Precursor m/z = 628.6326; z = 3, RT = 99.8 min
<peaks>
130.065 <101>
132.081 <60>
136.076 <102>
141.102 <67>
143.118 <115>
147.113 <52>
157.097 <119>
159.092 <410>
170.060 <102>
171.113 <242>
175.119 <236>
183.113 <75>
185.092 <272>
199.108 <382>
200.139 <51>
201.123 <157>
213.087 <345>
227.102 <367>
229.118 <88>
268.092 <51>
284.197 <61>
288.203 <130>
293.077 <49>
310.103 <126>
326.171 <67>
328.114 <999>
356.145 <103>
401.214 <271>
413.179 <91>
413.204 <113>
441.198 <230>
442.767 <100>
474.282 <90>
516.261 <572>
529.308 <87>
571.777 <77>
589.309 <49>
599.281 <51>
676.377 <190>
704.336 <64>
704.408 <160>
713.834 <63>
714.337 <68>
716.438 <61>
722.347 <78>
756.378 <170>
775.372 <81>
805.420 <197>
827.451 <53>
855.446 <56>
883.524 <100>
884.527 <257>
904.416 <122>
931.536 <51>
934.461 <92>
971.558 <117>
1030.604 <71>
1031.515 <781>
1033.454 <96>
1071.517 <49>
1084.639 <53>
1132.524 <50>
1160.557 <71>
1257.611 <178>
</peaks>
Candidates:
  DPDLWPEPEEFKPER, probability 0.99
Modified residues: none; Formula: C86H122N20O28; Intensity explained: 67%; Measured neutral mass: 1882.876 Da
Peak annotations: y1 175.119; y3 401.214; y4 529.308; y5 676.377; y6 805.420; y7 934.461; y8 1031.515; y8++ 516.261; y9 1160.557; y10 1257.611; y11++ 722.347; b2 213.087; b3 328.114; b4 441.198; y9-H2O++ 571.777; y11-NH3++ 713.834; b3-H2O 310.103; a2 185.092; a4 413.204; PE-CO internal 199.108; DL-CO internal 201.123; PE internal 227.102; DL internal 229.118; PDL internal 326.171; EPE internal 356.145; WPE internal 413.179; imm W 159.092; y11-NH3++ isotope 714.337

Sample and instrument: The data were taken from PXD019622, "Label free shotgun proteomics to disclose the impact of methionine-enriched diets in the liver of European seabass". Sample from Dicentrarchus labrax. Conditions of this sample: material: liver; time: 85 days of feeding. The protease here was trypsin. The experiment used Q Exactive as its mass spectrometer.